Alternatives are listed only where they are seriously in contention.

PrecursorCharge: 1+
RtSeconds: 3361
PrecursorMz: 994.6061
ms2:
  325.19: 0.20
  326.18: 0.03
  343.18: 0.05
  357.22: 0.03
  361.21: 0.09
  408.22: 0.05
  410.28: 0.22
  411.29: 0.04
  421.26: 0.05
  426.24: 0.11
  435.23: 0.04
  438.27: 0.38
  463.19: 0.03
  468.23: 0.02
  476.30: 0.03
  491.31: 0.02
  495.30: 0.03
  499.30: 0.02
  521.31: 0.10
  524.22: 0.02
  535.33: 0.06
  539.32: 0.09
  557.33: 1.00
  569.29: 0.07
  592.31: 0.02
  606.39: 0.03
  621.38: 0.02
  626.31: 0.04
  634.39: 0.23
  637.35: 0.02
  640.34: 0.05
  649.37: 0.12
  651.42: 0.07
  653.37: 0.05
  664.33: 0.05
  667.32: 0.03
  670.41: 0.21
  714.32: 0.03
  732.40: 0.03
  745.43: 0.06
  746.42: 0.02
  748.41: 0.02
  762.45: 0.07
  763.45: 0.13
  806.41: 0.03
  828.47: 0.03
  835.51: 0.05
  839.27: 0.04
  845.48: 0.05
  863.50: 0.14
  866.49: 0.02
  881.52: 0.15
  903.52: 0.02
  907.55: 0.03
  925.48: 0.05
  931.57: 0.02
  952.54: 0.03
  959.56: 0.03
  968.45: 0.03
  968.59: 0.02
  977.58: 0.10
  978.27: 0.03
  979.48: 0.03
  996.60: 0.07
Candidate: LPNIPVQTI (0.99)
Formula: C46H79N11O13
Explained intensity: 68%
Bond coverage: 7 of 8
Precursor neutral mass: 993.599 Da
Interpreted peaks: 325.19 [b3]; 361.21 [y3]; 410.28 [a4]; 426.24 [PVQT internal]; 438.27 [b4]; 521.31 [PNIPV internal]; 535.33 [b5]; 539.32 [y5-H2O]; 557.33 [y5]; 606.39 [a6]; 634.39 [b6]; 649.37 [PNIPVQ internal]; 670.41 [y6]; 745.43 [b7-NH3]; 762.45 [b7]; 835.51 [a8]; 845.48 [b8-H2O]; 863.50 [b8]; 881.52 [y8]; 977.58 [parent-NH3]

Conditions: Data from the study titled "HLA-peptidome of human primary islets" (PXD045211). The sample derives from Homo sapiens. Conditions of this sample: material: pancreatic islets; clinical group: non-diabetic donor; treatment: none (untreated); extract: HLA class I-bound peptides (W6/32 immunoprecipitation). No enzymatic digestion preceded the measurement of these peptides. Which instrument? timsTOF SCP.